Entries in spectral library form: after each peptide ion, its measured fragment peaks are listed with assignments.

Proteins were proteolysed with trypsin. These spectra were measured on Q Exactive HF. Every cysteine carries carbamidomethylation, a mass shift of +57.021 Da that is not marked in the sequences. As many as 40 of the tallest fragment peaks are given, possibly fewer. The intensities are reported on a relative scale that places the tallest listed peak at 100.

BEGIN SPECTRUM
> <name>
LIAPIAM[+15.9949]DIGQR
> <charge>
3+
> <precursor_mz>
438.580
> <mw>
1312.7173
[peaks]
102.137:5%
141.102:20% "int. AP-CO"
169.097:27% "int. AP"
173.128:18%
175.120:19% "y1"
183.149:40% "int. PI-CO"
199.180:100% "a2"
201.124:20%
211.145:23% "int. PI"
227.175:31% "b2"
282.181:28% "int. IAP"
298.212:10% "b3"
325.164:7%
353.217:7% "int. APIA"
360.198:99% "y3"
473.282:46% "y4"
476.763:7% "y9-CH4SO²⁺"
508.763:21% "y9²⁺"
544.245:19% "int. PIAM[+15.9949]D"
579.382:6% "b6"
588.310:41% "y5"
615.279:9%
671.345:19% "y6-CH4SO"
735.337:10% "y6"
742.386:38% "y7-CH4SO"
806.379:24% "y7"
855.460:8%
END SPECTRUM
Confidence: 99%

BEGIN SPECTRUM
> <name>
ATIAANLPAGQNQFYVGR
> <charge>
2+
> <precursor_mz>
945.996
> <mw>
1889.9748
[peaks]
173.092:2% "b2"
185.128:2% "int. IA"
232.140:7% "y2"
257.124:3% "int. AAN"
268.165:12% "b3-H2O"
286.176:5% "b3"
297.157:3%
299.170:2% "int. ANL"
331.209:5% "y3"
339.202:3% "b4-H2O"
342.213:2%
357.212:7% "b4"
370.208:6% "int. IAAN"
410.240:4% "b5-H2O"
428.250:2% "b5"
436.218:3%
453.246:3%
479.262:2%
494.274:5% "y4"
497.273:3%
507.255:6%
524.284:6% "b6-H2O"
525.268:5% "b6-NH3"
542.295:4% "b6"
567.319:2%
610.357:3%
618.805:5% "y11²⁺"
620.339:4%
637.365:4% "b7-H2O"
638.357:4% "b7-NH3"
655.379:7% "b7"
883.445:4% "y7"
1068.522:7% "y9"
1139.547:5%
1219.589:5% "y11-NH3"
1236.611:100% "y11"
1349.693:9% "y12"
1463.738:12% "y13"
1534.775:7% "y14"
1605.817:3% "y15"
END SPECTRUM
Confidence: 99%

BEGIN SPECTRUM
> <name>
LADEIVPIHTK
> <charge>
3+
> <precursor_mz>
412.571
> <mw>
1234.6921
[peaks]
86.097:100% "immonium L/I"
102.056:8% "immonium E"
110.072:28% "immonium H"
127.087:5%
129.103:16% "y1-H2O"
136.076:15%
157.133:38% "a2"
175.119:8%
183.150:8%
185.128:19% "b2"
187.071:15% "int. AD"
215.139:8% "int. EI-CO"
215.725:6%
217.082:16% "int. DE-CO"
239.114:14% "int. HT"
243.133:5% "int. EI"
245.077:53% "int. DE"
248.161:5% "y2"
249.159:8%
279.146:7%
298.181:27% "y5²⁺"
300.155:17% "b3"
301.141:4%
316.114:26% "int. ADE"
348.204:19% "int. PIH"
358.162:21% "int. DEI"
359.241:14%
361.197:10%
367.209:18% "y3-H2O"
380.194:9%
385.219:38% "y3"
401.204:13% "a4"
429.198:41% "b4"
449.250:11% "int. PIHT"
497.261:4%
514.290:8%
577.346:17% "y5-H2O"
595.355:97% "y5"
694.422:16% "y6"
807.503:6% "y7"
END SPECTRUM
Confidence: 99%